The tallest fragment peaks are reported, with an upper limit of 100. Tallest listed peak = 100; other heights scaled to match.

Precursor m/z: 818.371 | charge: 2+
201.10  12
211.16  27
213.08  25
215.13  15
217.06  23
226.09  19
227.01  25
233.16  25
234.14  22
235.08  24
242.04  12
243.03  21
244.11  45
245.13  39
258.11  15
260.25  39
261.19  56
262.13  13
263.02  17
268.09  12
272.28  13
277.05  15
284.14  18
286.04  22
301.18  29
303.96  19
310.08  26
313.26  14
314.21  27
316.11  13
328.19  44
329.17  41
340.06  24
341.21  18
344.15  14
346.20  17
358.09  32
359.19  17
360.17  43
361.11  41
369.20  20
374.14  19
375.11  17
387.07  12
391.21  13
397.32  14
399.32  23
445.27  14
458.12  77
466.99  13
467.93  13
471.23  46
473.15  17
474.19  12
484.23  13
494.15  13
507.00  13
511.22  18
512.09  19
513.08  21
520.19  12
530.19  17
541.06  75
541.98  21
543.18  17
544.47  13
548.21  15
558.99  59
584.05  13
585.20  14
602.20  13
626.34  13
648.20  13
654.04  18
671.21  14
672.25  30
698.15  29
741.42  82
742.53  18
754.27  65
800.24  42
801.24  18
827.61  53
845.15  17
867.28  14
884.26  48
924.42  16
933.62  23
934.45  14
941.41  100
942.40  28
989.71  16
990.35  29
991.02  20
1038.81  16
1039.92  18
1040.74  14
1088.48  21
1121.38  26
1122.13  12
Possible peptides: {"EDTSDFPQNMLNPK": 0.99}
Modified residues: none
Chemical formula: C69H106N18O26S
Calculated monoisotopic mass: 1634.7246 Da
Bond coverage: 7 of 13
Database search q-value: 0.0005
Protein's organism: Bacillus subtilis
Peaks accounted for: 217.06 [a2], 226.09 [y2-H2O], 227.01 [b2-H2O], 244.11 [y2], 346.20 [b3], 358.09 [y3], 471.23 [y4], 520.19 [a5], 530.19 [b5-H2O], 548.21 [b5], 602.20 [y5 or y10(2+)], 754.27 [y13(2+)], 924.42 [y8-NH3], 941.41 [y8], 942.40 [y8 iso1], 1088.48 [y9]

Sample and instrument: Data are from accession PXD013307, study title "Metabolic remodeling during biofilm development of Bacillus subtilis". Species of origin: Bacillus subtilis subsp. subtilis NCIB 3610 = ATCC 6051 = DSM 10. Sample details: strain: NCIB 3610; material: pellicle biofilm cells; time: 28 h. Digestion enzyme: trypsin. For these spectra the fragmentation method was HCD. Fragment tolerance: 0.5 m/z.